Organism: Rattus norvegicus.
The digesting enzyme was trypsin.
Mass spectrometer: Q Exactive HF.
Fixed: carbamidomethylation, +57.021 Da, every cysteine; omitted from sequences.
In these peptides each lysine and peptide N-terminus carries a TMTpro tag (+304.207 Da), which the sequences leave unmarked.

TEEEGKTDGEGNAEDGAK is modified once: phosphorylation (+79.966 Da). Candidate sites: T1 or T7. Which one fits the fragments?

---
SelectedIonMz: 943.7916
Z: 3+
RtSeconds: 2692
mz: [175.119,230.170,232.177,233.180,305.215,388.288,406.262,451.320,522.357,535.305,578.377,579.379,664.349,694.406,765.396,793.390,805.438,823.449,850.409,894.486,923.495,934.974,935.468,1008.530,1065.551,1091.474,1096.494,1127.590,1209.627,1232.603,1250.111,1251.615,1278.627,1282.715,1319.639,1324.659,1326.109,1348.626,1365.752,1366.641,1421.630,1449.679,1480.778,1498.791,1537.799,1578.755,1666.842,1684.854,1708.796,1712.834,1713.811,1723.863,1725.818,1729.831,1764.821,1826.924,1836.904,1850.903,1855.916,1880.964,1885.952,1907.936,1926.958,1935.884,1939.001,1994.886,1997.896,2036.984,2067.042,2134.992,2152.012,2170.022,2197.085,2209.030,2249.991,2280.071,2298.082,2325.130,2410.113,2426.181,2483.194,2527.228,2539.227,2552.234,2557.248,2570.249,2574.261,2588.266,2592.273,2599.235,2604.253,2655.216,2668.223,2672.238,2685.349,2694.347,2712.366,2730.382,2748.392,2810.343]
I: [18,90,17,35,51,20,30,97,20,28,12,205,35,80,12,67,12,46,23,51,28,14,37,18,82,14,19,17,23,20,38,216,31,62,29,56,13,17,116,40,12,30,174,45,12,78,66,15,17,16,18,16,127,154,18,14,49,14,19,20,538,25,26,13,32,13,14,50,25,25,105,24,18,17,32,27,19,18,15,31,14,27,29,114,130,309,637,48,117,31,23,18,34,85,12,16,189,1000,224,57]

Site assignment: T7 (TEEEGKT[+79.9663]DGEGNAEDGAK). Localization to T7 is in line with b4 at 793.390, b6 at 1282.715 and y14 at 2036.984; localization to T1 is not.

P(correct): 0.99
Annotation: 305.215 [cleaved tag], 406.262 [b1], 451.320 [y1], 522.357 [y2], 535.305 [b2], 579.379 [y3], 664.349 [b3], 694.406 [y4], 765.396 [a4], 793.390 [b4], 805.438 [y5-H2O], 823.449 [y5], 850.409 [b5], 894.486 [y6], 1008.530 [y7], 1065.551 [y8], 1251.615 [y10], 1282.715 [b6], 1348.626 [y11-H2O], 1365.752 [b7-H3PO4], 1366.641 [y11], 1449.679 [y12-H3PO4], 1480.778 [b8-H3PO4], 1537.799 [b9-H3PO4], 1578.755 [b8], 1666.842 [b10-H3PO4], 1723.863 [b11-H3PO4], 1764.821 [b10], 1935.884 [b12], 1939.001 [y14-H3PO4], 2036.984 [y14], 2197.085 [y16-H3PO4]